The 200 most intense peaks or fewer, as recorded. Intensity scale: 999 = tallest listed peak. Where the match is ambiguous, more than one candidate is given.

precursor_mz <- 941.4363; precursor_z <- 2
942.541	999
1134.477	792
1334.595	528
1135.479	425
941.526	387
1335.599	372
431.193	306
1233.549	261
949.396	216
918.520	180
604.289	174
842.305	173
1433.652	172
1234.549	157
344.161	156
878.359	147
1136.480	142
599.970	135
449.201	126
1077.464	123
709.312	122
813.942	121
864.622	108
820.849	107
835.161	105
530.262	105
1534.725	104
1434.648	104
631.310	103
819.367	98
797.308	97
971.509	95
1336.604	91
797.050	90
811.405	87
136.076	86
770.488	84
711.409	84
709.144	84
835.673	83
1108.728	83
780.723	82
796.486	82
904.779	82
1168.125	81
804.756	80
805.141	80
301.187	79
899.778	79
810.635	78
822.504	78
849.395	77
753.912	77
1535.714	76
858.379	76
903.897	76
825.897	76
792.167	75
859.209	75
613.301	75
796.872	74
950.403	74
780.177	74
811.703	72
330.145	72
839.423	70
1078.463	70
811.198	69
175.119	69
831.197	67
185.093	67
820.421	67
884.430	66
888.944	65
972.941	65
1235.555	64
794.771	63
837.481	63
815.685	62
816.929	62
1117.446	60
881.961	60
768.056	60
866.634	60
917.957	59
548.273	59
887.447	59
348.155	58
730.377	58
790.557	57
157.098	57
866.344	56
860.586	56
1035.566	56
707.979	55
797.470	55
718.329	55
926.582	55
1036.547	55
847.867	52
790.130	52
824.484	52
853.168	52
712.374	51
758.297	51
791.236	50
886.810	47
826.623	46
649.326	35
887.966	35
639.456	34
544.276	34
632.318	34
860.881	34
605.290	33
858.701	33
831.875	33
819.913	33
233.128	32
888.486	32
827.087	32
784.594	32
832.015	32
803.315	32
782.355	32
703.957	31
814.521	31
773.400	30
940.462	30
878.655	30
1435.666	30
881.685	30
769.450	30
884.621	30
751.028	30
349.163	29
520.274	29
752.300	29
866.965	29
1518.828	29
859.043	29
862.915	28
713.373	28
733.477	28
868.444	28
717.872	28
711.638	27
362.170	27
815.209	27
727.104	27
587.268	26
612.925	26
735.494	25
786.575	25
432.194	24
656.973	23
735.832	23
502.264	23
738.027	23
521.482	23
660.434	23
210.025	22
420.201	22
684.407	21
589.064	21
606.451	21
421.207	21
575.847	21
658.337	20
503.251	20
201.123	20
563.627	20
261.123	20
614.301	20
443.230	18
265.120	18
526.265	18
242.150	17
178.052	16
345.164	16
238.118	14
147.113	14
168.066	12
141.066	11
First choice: SPYTVTVGQAC(cam)NPSAC(pam)R
Match confidence: 0.70
Neutral mass: 1880.858 Da
Peak identities:
* 136.076 = Imm-Y
* 157.098 = a2+
* 175.119 = y1+
* 185.093 = b2+
* 201.123 = internal TV
* 233.128 = internal PY-CO
* 261.123 = internal PY
* 265.120 = internal YT
* 330.145 = b3-H2O+
* 344.161 = internal PYT-H2O
* 345.164 = internal PYT-H2O isotope
* 348.155 = b3+
* 362.170 = internal PYT
* 420.201 = y3+
* 421.207 = a4+
* 431.193 = b4-H2O+
* 432.194 = b4-H2O+ isotope
* 449.201 = b4+
* 520.274 = a5+
* 530.262 = b5-H2O+
* 548.273 = b5+
* 587.268 = y5-NH3+
* 604.289 = y5+
* 605.290 = y5+ isotope
* 631.310 = b6-H2O+
* 632.318 = b6-H2O+ isotope
* 649.326 = b6+
* 718.329 = y6+
* 730.377 = b7-H2O+
* 849.395 = y15++
* 878.359 = y7+
* 949.396 = y8+
* 950.403 = y8+ isotope
* 1077.464 = y9+
* 1078.463 = y9+ isotope
* 1117.446 = y10-NH3+
* 1134.477 = y10+
* 1135.479 = y10+ isotope
* 1136.480 = y10+ 2nd isotope
* 1233.549 = y11+
* 1234.549 = y11+ isotope
* 1235.555 = y11+ 2nd isotope
* 1334.595 = y12+
* 1335.599 = y12+ isotope
* 1336.604 = y12+ 2nd isotope
* 1433.652 = y13+
* 1434.648 = y13+ isotope
* 1534.725 = y14+

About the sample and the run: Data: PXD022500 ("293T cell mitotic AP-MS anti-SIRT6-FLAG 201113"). Sampled organism(s): Homo sapiens. Sample conditions: strain: HEK293T; material: cells; treatment: paclitaxel (mitotic arrest); time: mitosis; medium: DMEM with 10% fetal bovine serum; extract: anti-FLAG immunoprecipitation, in-gel digest. Proteins were proteolysed with trypsin. The measurements used Q Exactive HF as the mass spectrometer and HCD for fragmentation.